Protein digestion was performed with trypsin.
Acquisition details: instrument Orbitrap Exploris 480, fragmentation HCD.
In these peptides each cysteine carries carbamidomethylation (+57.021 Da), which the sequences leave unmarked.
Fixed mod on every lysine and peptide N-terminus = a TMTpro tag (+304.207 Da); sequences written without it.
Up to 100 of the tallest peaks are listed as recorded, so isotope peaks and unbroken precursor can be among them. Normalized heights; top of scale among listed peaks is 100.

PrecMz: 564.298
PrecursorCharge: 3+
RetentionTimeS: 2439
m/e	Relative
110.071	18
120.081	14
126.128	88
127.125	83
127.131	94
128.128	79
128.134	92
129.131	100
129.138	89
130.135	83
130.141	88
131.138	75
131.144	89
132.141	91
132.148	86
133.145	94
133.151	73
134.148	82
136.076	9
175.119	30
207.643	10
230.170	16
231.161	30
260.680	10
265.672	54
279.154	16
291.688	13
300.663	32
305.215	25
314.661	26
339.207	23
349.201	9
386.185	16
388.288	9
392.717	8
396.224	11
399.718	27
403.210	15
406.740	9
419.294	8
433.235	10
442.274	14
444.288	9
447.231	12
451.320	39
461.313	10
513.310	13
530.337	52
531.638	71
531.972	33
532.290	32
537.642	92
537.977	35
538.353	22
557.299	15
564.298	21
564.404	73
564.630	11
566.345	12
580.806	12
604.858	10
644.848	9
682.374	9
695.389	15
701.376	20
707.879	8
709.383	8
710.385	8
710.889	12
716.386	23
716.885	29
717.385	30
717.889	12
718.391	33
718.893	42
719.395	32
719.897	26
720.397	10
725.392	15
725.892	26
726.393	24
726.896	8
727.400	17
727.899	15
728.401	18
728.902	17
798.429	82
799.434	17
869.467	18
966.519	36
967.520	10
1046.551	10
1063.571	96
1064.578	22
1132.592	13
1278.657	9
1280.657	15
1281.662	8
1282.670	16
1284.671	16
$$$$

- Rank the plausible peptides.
  RS(ph)PPAPGLQPMR
Estimated probability: 99%
Lower-ranked matches: none

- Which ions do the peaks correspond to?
  reporter: 126.128
reporter: 127.125
reporter: 127.131
reporter: 128.128
reporter: 128.134
reporter: 129.131
reporter: 129.138
reporter: 130.135
reporter: 130.141
reporter: 131.138
reporter: 131.144
reporter: 132.141
reporter: 132.148
reporter: 133.145
reporter: 133.151
reporter: 134.148
y1: 175.119
b1++: 231.161
b2-H3PO4++: 265.672
cleaved tag: 305.215
b2++: 314.661
y3-NH3: 386.185
internal PGLQ: 396.224
y7++: 399.718
y3: 403.210
b5++: 447.231
b1: 461.313
b2-H3PO4: 530.337
parent-H3PO4+++: 531.638
parent-H3PO4+++ M+1: 531.972
y10++: 532.290
parent+++: 564.298
parent+++ M+1: 564.630
b8++: 580.806
y6: 701.376
y7: 798.429
y7 M+1: 799.434
y8: 869.467
y9: 966.519
y9 M+1: 967.520
y10-NH3: 1046.551
y10: 1063.571
y10 M+1: 1064.578
y11-H3PO4: 1132.592